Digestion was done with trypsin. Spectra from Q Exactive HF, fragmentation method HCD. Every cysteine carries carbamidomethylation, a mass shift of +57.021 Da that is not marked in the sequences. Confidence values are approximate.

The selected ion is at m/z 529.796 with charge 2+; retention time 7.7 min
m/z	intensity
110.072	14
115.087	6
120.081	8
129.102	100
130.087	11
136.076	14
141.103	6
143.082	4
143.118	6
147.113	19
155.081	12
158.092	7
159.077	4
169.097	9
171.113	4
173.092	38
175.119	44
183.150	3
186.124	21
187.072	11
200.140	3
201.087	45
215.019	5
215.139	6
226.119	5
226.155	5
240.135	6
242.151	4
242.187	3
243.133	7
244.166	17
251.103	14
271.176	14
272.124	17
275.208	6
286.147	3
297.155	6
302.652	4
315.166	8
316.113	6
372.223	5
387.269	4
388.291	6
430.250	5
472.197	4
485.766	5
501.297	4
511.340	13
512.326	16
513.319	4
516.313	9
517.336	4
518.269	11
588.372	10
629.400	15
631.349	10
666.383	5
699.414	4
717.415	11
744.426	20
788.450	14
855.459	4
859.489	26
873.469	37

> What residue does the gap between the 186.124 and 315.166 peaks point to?
A difference of 129.042 is observed; it matches glutamate (E), residue mass 129.043.

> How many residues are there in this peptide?
Peptide length = 9 residues.

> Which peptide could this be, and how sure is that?
1. GKEDLEIVR | 0.99

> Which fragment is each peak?
175.119 [y(1)+], 387.269 [y(3)+], 516.313 [y(4)+], 629.400 [y(5)+], 744.426 [y(6)+], 873.469 [y(7)+], 186.124 [b(2)+], 315.166 [b(3)+], 158.092 [y(1)-NH3+], 855.459 [y(7)-H2O+], 169.097 [b(2)-NH3+], 297.155 [b(3)-H2O+]

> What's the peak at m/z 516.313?
The m/z 516.313 peak is y(4)+, meaning the last 4 residues (EIVR), charge 1+.

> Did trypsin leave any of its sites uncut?
Missed sites: 1, after K2.

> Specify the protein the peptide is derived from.
Selenoprotein O (LOC100838071, I1GYQ8), residues 302 to 310.